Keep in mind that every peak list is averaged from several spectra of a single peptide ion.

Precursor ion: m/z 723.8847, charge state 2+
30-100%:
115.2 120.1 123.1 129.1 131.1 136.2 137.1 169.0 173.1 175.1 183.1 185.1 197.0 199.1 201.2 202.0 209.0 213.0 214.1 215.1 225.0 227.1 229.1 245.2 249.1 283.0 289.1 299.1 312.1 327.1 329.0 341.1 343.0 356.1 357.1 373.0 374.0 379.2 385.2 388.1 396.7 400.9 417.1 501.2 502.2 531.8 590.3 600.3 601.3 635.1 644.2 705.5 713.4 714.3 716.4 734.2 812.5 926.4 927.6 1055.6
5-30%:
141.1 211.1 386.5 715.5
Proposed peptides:
  (+42.01)-TTM(+15.99)ENVIVLVNR (99%)
Calculated mass: 1445.7548 Da
Cleavages seen: 10 of 11
Fragment matches:
175.1  y1
245.2  b2
289.1  y2
357.1  y6 2+
374.0  b3-H2O
388.1  y3
501.2  y4
600.3  y5
601.3  y5 13C
635.1  b5
713.4  y6
734.2  b6
812.5  y7
926.4  y8
927.6  y8 13C
1055.6  y9

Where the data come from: The material is from Zea mays. MS/MS fragmentation: HCD. Fragments were measured at unit resolution, so match them within 0.5 m/z.